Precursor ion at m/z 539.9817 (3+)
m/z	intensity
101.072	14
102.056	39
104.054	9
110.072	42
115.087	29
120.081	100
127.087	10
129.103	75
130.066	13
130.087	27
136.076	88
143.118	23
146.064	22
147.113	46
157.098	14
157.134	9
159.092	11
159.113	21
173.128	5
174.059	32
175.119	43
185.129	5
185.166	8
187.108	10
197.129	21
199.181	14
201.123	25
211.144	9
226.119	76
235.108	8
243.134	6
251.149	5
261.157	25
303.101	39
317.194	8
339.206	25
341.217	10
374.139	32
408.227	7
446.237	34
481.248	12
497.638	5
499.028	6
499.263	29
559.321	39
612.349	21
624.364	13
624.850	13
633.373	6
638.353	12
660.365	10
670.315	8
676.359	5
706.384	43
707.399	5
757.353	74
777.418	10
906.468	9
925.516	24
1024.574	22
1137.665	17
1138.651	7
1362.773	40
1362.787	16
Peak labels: 147.11 (y1 +K), 499.26 (y4 +HQS), 612.35 (y5 +L), 925.52 (y8 +EAL), 1024.57 (y9 +V), 1137.67 (y10 +L), 633.37 (y11 2+ +Q), 1362.77 (y12 +P), 157.10 (b2 +VG), 130.09 (y1-NH3), 481.25 (y4-H2O), 624.36 (y11-H2O 2+), 624.85 (y11-NH3 2+), 129.10 (a2), 339.21 (int PQL), 341.22 (int QLV), 638.35 (int PQLVEA), 101.07 (immonium Q), 102.06 (immonium E), 110.07 (immonium H)
Candidates: {"VGVPQLVEALLHQSK": "99%"}
Elemental formula: C73H124N20O21 | Monoisotopic mass: 1616.9250 Da | Precursor mass error: -1.1 ppm | Intensity explained: 34% | Cleavages seen: 9 of 14 | Protein match: Importin N-terminal domain-containing protein (Tb03.48K5.70, Q582S5) | Species: Trypanosoma brucei | Precursor neutral mass: 1616.923 Da | Stretches of unproven order: V1-G2, E8-L10, H12-S14

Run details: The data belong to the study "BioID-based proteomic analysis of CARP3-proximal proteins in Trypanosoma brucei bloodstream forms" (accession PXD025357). The sample was prepared from Trypanosoma brucei. Sample conditions: material: cells; time: bloodstream form. Proteins were digested with trypsin. Tandem mass spectra were obtained on Q Exactive. Where isotope peaks gave a fragment's charge, it was converted to its singly charged m/z.